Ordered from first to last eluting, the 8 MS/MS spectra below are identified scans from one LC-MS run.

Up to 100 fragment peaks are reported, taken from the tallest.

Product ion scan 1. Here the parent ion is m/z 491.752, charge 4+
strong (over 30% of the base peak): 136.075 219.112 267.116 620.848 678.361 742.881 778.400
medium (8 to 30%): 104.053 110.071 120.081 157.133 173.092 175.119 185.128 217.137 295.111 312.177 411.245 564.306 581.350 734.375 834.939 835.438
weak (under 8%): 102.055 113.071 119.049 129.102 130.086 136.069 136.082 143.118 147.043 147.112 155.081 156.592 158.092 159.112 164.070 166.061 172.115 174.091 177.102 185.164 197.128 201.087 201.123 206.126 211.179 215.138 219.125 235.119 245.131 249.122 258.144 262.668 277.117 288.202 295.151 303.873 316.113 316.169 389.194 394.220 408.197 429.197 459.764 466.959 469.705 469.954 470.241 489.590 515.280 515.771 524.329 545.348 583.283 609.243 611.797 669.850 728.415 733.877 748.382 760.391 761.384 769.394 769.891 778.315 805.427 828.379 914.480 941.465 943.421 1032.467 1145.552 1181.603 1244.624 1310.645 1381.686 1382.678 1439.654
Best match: YMIAEDLGRGEFGIVHR via the M+1 peak
Confidence: near certain
Ions assigned:
- 175.119: y(1)+ +R
- 312.177: y(2)+ +H
- 156.592: y(2)++
- 411.245: y(3)+ +V
- 206.126: y(3)++
- 524.329: y(4)+ +I
- 262.668: y(4)++
- 581.350: y(5)+ +G
- 728.415: y(6)+ +F
- 914.480: y(8)+ +GE
- 564.306: y(10)++ +GR
- 620.848: y(11)++ +L
- 678.361: y(12)++ +D
- 742.881: y(13)++ +E
- 778.400: y(14)++ +A
- 834.939: y(15)++ +I
- 295.111: b(2)+ +YM
- 408.197: b(3)+ +I
- 1439.654: b(13)+
- 158.092: y(1)-NH3+
- 295.151: y(2)-NH3+
- 394.220: y(3)-NH3+
- 669.850: y(12)-NH3++
- 733.877: y(13)-H2O++
- 734.375: y(13)-NH3++
- 769.394: y(14)-H2O++
- 769.891: y(14)-NH3++
- 267.116: a(2)+
- 157.133: IA-CO internal
- 173.092: AE-CO internal
- 185.128: IA internal
- 201.087: AE internal
- 217.137: MI-CO internal
- 245.131: MI internal
- 249.122: EF-CO internal
- 277.117: EF internal
- 316.113: AED internal
- 316.169: MIA internal
- 429.197: IAED internal
- 102.055: Imm-E
- 104.053: Imm-M
- 110.071: Imm-H
- 120.081: Imm-F
- 136.075: Imm-Y
- 835.438: y(15)++ 13C

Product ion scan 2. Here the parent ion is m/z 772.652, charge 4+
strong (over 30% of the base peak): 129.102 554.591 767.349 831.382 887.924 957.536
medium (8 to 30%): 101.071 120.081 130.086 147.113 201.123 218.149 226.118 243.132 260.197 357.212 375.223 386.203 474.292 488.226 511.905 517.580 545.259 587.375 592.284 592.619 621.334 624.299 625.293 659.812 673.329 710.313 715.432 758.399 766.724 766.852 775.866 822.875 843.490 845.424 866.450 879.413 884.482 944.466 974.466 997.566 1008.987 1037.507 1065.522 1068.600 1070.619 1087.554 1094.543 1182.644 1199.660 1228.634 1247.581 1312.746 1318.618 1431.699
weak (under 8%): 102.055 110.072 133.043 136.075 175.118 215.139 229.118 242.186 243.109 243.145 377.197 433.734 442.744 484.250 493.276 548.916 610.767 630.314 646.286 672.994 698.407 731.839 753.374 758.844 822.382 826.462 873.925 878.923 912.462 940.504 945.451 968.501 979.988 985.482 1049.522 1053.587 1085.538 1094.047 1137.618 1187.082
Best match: KNPPSARN[Deamidated]GGHETDAQILELNQQLVDLK via the M+1 peak
Confidence: very likely
Ions assigned:
- 147.113: y(1)+ +K
- 260.197: y(2)+ +L
- 375.223: y(3)+ +D
- 474.292: y(4)+ +V
- 587.375: y(5)+ +L
- 715.432: y(6)+ +Q
- 843.490: y(7)+ +Q
- 957.536: y(8)+ +N
- 1070.619: y(9)+ +L
- 1199.660: y(10)+ +E
- 1312.746: y(11)+ +L
- 243.145: b(2)+ +KN
- 866.450: b(8)+
- 731.839: b(14)++
- 488.226: b(14)+++
- 767.349: b(15)++ +A
- 511.905: b(15)+++
- 831.382: b(16)++ +Q
- 554.591: b(16)+++
- 887.924: b(17)++ +I
- 592.284: b(17)+++
- 944.466: b(18)++ +L
- 1008.987: b(19)++ +E
- 672.994: b(19)+++
- 1065.522: b(20)++ +L
- 129.102: y(1)-H2O+
- 130.086: y(1)-NH3+
- 242.186: y(2)-H2O+
- 357.212: y(3)-H2O+
- 698.407: y(6)-NH3+
- 826.462: y(7)-NH3+
- 940.504: y(8)-NH3+
- 1053.587: y(9)-NH3+
- 1182.644: y(10)-NH3+
- 226.118: b(2)-NH3+
- 758.844: b(15)-NH3++
- 822.382: b(16)-H2O++
- 822.875: b(16)-NH3++
- 878.923: b(17)-H2O++
- 879.413: b(17)-NH3++
- 201.123: DL-CO internal
- 215.139: LE-CO internal
- 229.118: DL internal
- 243.109: NQ internal
- 243.132: LE internal
- 484.250: LNQQ internal
- 101.071: Imm-Q
- 102.055: Imm-E
- 110.072: Imm-H
- 592.619: b(17)+++ 13C
- 673.329: b(19)+++ 13C

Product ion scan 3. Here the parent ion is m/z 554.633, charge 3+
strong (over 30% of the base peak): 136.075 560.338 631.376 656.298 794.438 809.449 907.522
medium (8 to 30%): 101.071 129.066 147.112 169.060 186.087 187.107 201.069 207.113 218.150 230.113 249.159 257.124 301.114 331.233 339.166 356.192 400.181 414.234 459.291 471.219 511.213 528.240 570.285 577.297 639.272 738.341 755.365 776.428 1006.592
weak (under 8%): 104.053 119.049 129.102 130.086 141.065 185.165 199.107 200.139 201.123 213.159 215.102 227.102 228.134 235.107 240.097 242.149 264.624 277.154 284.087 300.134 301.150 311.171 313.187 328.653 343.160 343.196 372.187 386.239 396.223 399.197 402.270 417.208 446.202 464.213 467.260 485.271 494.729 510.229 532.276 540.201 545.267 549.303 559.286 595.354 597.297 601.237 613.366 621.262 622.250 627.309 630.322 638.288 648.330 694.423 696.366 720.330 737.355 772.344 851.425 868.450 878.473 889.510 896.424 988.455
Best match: GQN[Deamidated]VQQVIYATGALAK
Confidence: near certain
Ions assigned:
- 147.112: y(1)+ +K
- 218.150: y(2)+ +A
- 331.233: y(3)+ +L
- 402.270: y(4)+ +A
- 459.291: y(5)+ +G
- 560.338: y(6)+ +T
- 631.376: y(7)+ +A
- 794.438: y(8)+ +Y
- 907.522: y(9)+ +I
- 1006.592: y(10)+ +V
- 186.087: b(2)+ +GQ
- 301.114: b(3)+ +N[Deamidated]
- 400.181: b(4)+ +V
- 528.240: b(5)+ +Q
- 656.298: b(6)+ +Q
- 755.365: b(7)+ +V
- 868.450: b(8)+ +I
- 129.102: y(1)-H2O+
- 130.086: y(1)-NH3+
- 200.139: y(2)-H2O+
- 201.123: y(2)-NH3+
- 613.366: y(7)-H2O+
- 776.428: y(8)-H2O+
- 889.510: y(9)-H2O+
- 169.060: b(2)-NH3+
- 284.087: b(3)-NH3+
- 510.229: b(5)-H2O+
- 511.213: b(5)-NH3+
- 638.288: b(6)-H2O+
- 639.272: b(6)-NH3+
- 737.355: b(7)-H2O+
- 738.341: b(7)-NH3+
- 851.425: b(8)-NH3+
- 372.187: a(4)+
- 129.066: GA internal
- 185.165: VI-CO internal
- 187.107: N[Deamidated]V-CO internal
- 207.113: YA-CO internal
- 213.159: VI internal
- 215.102: N[Deamidated]V internal
- 228.134: VQ internal
- 230.113: ATG internal
- 235.107: YA internal
- 242.149: GAL internal
- 249.159: IY-CO internal
- 257.124: QQ internal
- 277.154: IY internal
- 301.150: ATGA internal
- 313.187: GALA internal
- 343.160: QN[Deamidated]V internal
- 343.196: TGAL internal
- 356.192: VQQ internal
- 471.219: QN[Deamidated]VQ internal
- 101.071: Imm-Q
- 136.075: Imm-Y

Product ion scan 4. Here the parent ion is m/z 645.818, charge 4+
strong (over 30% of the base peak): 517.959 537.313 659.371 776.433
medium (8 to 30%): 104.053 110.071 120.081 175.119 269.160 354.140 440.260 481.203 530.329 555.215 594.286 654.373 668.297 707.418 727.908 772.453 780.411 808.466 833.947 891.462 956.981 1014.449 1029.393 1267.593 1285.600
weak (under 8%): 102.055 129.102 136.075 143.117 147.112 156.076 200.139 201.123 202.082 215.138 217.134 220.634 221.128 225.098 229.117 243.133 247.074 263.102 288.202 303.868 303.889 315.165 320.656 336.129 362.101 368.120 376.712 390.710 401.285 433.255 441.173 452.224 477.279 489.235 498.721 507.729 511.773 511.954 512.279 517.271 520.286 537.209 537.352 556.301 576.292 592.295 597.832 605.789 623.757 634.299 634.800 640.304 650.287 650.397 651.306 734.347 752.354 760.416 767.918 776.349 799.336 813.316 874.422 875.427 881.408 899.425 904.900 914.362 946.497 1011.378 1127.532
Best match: TN[Deamidated]HSNIMDDPFIREHIEELLR
Confidence: very likely
Ions assigned:
- 175.119: y(1)+ +R
- 288.202: y(2)+ +L
- 401.285: y(3)+ +L
- 530.329: y(4)+ +E
- 659.371: y(5)+ +E
- 772.453: y(6)+ +I
- 597.832: y(9)++ +REH
- 654.373: y(10)++ +I
- 727.908: y(11)++ +F
- 776.433: y(12)++ +P
- 517.959: y(12)+++
- 833.947: y(13)++ +D
- 556.301: y(13)+++
- 891.462: y(14)++ +D
- 956.981: y(15)++ +M
- 354.140: b(3)+ +TN[Deamidated]H
- 441.173: b(4)+ +S
- 555.215: b(5)+ +N
- 668.297: b(6)+ +I
- 799.336: b(7)+ +M
- 914.362: b(8)+ +D
- 1029.393: b(9)+ +D
- 904.900: b(15)++
- 767.918: y(12)-NH3++
- 336.129: b(3)-H2O+
- 537.209: b(5)-H2O+
- 650.287: b(6)-H2O+
- 1011.378: b(9)-H2O+
- 640.304: a(6)+
- 202.082: SN internal
- 215.138: IE-CO internal
- 225.098: HS internal
- 243.133: IE internal
- 247.074: MD internal
- 315.165: SNI internal
- 362.101: MDD internal
- 452.224: HSNI internal
- 780.411: PFIREH internal
- 102.055: Imm-E
- 104.053: Imm-M
- 110.071: Imm-H
- 120.081: Imm-F

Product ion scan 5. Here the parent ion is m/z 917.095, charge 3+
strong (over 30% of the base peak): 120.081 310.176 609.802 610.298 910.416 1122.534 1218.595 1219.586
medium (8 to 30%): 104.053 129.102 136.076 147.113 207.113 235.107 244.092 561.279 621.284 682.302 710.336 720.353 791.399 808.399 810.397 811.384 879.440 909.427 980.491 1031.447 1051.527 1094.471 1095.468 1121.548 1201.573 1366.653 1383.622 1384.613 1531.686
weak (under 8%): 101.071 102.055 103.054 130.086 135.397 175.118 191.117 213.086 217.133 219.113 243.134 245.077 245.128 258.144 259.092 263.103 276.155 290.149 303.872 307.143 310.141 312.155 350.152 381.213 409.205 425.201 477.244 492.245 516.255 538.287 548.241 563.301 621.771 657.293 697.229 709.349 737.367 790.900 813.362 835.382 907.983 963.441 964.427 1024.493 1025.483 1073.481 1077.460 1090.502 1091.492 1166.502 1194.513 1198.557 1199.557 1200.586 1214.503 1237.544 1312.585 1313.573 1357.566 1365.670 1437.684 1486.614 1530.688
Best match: FSKEEVDQ[Deamidated]MFAAFPPDVTGNLDYK
Confidence: very likely
Ions assigned:
- 147.113: y(1)+ +K
- 310.176: y(2)+ +Y
- 425.201: y(3)+ +D
- 538.287: y(4)+ +L
- 709.349: y(6)+ +GN
- 810.397: y(7)+ +T
- 1024.493: y(9)+ +DV
- 1121.548: y(10)+ +P
- 561.279: y(10)++
- 1218.595: y(11)+ +P
- 609.802: y(11)++
- 1365.670: y(12)+ +F
- 235.107: b(2)+ +FS
- 492.245: b(4)+ +KE
- 621.284: b(5)+ +E
- 720.353: b(6)+ +V
- 835.382: b(7)+ +D
- 964.427: b(8)+ +Q[Deamidated]
- 1095.468: b(9)+ +M
- 548.241: b(9)++
- 621.771: b(10)++ +F
- 1313.573: b(11)+ +A
- 657.293: b(11)++
- 1384.613: b(12)+ +A
- 1531.686: b(13)+ +F
- 129.102: y(1)-H2O+
- 130.086: y(1)-NH3+
- 1200.586: y(11)-H2O+
- 1201.573: y(11)-NH3+
- 710.336: y(13)-NH3++
- 1077.460: b(9)-H2O+
- 207.113: a(2)+
- 191.117: FA-CO internal
- 213.086: PD internal
- 217.133: FP-CO internal
- 219.113: FA internal
- 245.077: DQ[Deamidated] internal
- 245.128: FP internal
- 258.144: KE internal
- 259.092: EE internal
- 290.149: FAA internal
- 310.141: PPD internal
- 312.155: PDV internal
- 350.152: MFA internal
- 409.205: PPDV internal
- 102.055: Imm-E
- 104.053: Imm-M
- 120.081: Imm-F
- 136.076: Imm-Y

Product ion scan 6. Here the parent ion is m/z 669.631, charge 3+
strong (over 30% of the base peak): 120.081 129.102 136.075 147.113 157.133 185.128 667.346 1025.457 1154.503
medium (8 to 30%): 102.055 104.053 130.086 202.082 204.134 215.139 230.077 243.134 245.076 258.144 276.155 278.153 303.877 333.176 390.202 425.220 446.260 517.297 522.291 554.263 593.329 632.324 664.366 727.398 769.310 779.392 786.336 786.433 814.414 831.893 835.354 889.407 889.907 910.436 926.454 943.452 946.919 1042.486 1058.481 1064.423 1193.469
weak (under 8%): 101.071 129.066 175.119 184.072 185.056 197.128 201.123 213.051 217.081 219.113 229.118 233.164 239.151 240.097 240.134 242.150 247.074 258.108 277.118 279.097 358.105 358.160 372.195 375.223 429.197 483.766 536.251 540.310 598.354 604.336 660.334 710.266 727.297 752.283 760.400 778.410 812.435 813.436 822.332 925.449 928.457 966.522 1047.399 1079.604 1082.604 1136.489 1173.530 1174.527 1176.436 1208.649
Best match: NN[Deamidated]DGRIDYDEFLEFMK
Confidence: very likely
Ions assigned:
- 147.113: y(1)+ +K
- 278.153: y(2)+ +M
- 425.220: y(3)+ +F
- 554.263: y(4)+ +E
- 667.346: y(5)+ +L
- 814.414: y(6)+ +F
- 943.452: y(7)+ +E
- 1058.481: y(8)+ +D
- 831.893: y(13)++
- 889.407: y(14)++ +D
- 946.919: y(15)++ +N[Deamidated]
- 230.077: b(2)+ +NN[Deamidated]
- 786.336: b(7)+
- 1064.423: b(9)+ +YD
- 1193.469: b(10)+ +E
- 129.102: y(1)-H2O+
- 130.086: y(1)-NH3+
- 536.251: y(4)-H2O+
- 925.449: y(7)-H2O+
- 213.051: b(2)-NH3+
- 769.310: b(7)-NH3+
- 1047.399: b(9)-NH3+
- 1176.436: b(10)-NH3+
- 202.082: a(2)+
- 201.123: ID-CO internal
- 215.139: LE-CO internal
- 217.081: DE-CO internal
- 229.118: ID internal
- 243.134: LE internal
- 245.076: DE internal
- 277.118: EF internal
- 279.097: DY internal
- 390.202: EFL internal
- 102.055: Imm-E
- 104.053: Imm-M
- 120.081: Imm-F
- 136.075: Imm-Y
- 889.907: y(14)++ 13C

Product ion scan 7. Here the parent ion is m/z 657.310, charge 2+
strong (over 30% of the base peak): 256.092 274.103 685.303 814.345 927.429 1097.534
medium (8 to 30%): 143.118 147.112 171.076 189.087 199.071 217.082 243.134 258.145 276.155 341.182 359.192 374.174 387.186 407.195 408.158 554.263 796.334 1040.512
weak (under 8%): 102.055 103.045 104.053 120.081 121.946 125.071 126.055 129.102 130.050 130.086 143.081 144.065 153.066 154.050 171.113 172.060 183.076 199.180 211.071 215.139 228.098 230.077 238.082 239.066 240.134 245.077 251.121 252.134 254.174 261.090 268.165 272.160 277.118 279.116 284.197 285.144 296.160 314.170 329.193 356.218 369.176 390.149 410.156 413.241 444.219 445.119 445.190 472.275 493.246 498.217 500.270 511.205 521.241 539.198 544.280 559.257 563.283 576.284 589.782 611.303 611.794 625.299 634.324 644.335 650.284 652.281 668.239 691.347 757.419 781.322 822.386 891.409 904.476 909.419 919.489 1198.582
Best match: N[Deamidated]TGIIEMFMEK
Confidence: near certain
Ions assigned:
- 147.112: y(1)+ +K
- 276.155: y(2)+ +E
- 407.195: y(3)+ +M
- 554.263: y(4)+ +F
- 685.303: y(5)+ +M
- 814.345: y(6)+ +E
- 927.429: y(7)+ +I
- 1040.512: y(8)+ +I
- 1097.534: y(9)+ +G
- 1198.582: y(10)+ +T
- 217.082: b(2)+ +N[Deamidated]T
- 274.103: b(3)+ +G
- 387.186: b(4)+ +I
- 500.270: b(5)+ +I
- 129.102: y(1)-H2O+
- 130.086: y(1)-NH3+
- 258.145: y(2)-H2O+
- 796.334: y(6)-H2O+
- 909.419: y(7)-H2O+
- 199.071: b(2)-H2O+
- 256.092: b(3)-H2O+
- 369.176: b(4)-H2O+
- 611.303: b(6)-H2O+
- 189.087: a(2)+
- 359.192: a(4)+
- 472.275: a(5)+
- 143.118: GI-CO internal
- 171.113: GI internal
- 215.139: IE-CO internal
- 243.134: IE internal
- 251.121: MF-CO internal
- 261.090: EM internal
- 272.160: TGI internal
- 279.116: MF internal
- 284.197: GII internal
- 356.218: IIE internal
- 374.174: IEM internal
- 390.149: EMF-H2O internal
- 408.158: EMF internal
- 410.156: MFM internal
- 413.241: GIIE internal
- 521.241: IEMF internal
- 539.198: EMFM internal
- 102.055: Imm-E
- 104.053: Imm-M
- 120.081: Imm-F

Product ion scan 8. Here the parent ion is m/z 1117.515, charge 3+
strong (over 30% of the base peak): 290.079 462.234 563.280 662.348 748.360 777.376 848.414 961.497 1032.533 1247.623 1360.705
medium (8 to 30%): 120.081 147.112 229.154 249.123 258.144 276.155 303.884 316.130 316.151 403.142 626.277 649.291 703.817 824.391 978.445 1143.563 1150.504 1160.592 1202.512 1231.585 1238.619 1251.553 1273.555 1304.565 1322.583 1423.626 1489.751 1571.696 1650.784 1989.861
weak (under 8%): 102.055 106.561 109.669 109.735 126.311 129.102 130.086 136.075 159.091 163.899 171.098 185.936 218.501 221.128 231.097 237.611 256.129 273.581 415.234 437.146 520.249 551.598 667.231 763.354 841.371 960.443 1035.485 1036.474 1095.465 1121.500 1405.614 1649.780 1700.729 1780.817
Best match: GPHDLEVTEGDTATFEC[Carbamidomethyl]ELSQALADVTWEK via the M+2 peak
Confidence: near certain
Ions assigned:
- 147.112: y(1)+ +K
- 276.155: y(2)+ +E
- 462.234: y(3)+ +W
- 563.280: y(4)+ +T
- 662.348: y(5)+ +V
- 777.376: y(6)+ +D
- 848.414: y(7)+ +A
- 961.497: y(8)+ +L
- 1032.533: y(9)+ +A
- 1160.592: y(10)+ +Q
- 1247.623: y(11)+ +S
- 1360.705: y(12)+ +L
- 1489.751: y(13)+ +E
- 1649.780: y(14)+ +C[Carbamidomethyl]
- 520.249: b(5)+
- 649.291: b(6)+ +E
- 748.360: b(7)+ +V
- 978.445: b(9)+ +TE
- 1150.504: b(11)+ +GD
- 1251.553: b(12)+ +T
- 626.277: b(12)++
- 1322.583: b(13)+ +A
- 1423.626: b(14)+ +T
- 129.102: y(1)-H2O+
- 130.086: y(1)-NH3+
- 258.144: y(2)-H2O+
- 1143.563: y(10)-NH3+
- 960.443: b(9)-H2O+
- 1304.565: b(13)-H2O+
- 1405.614: b(14)-H2O+
- 841.371: b(16)-H2O++
- 221.128: TF-CO internal
- 231.097: TE internal
- 249.123: TF internal
- 290.079: EC[Carbamidomethyl] internal
- 316.130: WE internal
- 316.151: DVT internal
- 403.142: TEGD internal
- 437.146: FEC[Carbamidomethyl] internal
- 102.055: Imm-E
- 120.081: Imm-F
- 159.091: Imm-W
- 1650.784: y(14)+ 13C

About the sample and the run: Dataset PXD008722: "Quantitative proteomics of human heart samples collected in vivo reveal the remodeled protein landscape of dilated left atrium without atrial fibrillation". Organism of origin: Homo sapiens. Conditions of this sample: material: right atrium biopsy; clinical group: mitral valve regurgitation; fraction: 11. The protease here was trypsin. Fragmentation by HCD; spectra measured on Q Exactive.